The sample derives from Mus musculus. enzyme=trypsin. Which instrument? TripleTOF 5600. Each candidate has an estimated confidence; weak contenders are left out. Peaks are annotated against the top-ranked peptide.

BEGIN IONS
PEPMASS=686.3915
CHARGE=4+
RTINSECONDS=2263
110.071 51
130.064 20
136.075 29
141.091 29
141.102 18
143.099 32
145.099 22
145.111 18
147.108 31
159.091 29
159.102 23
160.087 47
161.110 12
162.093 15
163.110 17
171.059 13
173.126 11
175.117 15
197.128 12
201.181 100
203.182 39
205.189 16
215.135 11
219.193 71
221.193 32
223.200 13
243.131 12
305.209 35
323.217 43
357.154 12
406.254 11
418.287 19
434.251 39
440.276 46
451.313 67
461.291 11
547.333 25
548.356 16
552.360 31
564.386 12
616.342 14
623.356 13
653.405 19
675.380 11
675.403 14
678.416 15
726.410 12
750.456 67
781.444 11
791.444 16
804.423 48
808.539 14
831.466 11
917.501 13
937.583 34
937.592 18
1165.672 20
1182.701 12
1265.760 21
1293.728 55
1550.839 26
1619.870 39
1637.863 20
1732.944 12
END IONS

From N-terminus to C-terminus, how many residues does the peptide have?
A total of 16 residues.

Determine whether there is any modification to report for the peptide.
Yes. To report: an iTRAQ 8-plex tag on the N-terminus, an iTRAQ 8-plex tag on K1 and an iTRAQ 8-plex tag on K16.

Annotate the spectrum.
| m/z | ion |
|---|---|
| 451.313 | y1 +K[iTRAQ8plex] |
| 552.360 | y2 +T |
| 653.405 | y3 +T |
| 750.456 | y4 +P |
| 808.539 | b2 +[iTRAQ8plex]-K[iTRAQ8plex]A |
| 937.583 | b3 +E |
| 1165.672 | b5 +PM |
| 1293.728 | b6 +Q |
| 1550.839 | b8 +WA |
| 1637.863 | b9 +S |
| 1619.870 | b9-H2O |
| 1732.944 | b10-H2O |
| 357.154 | internal-PMQ |
| 159.091 | imm. W |
| 305.209 | whole tag |

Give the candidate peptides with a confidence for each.
1) [iTRAQ8plex]-K[iTRAQ8plex]AEPMQWASLELPTTK[iTRAQ8plex] 99%

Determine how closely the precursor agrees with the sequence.
Expected m/z 686.3961; deviation -6.7 ppm.

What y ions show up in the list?
y1, y2, y3 and y4.

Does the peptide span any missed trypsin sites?
n = 1; after K1.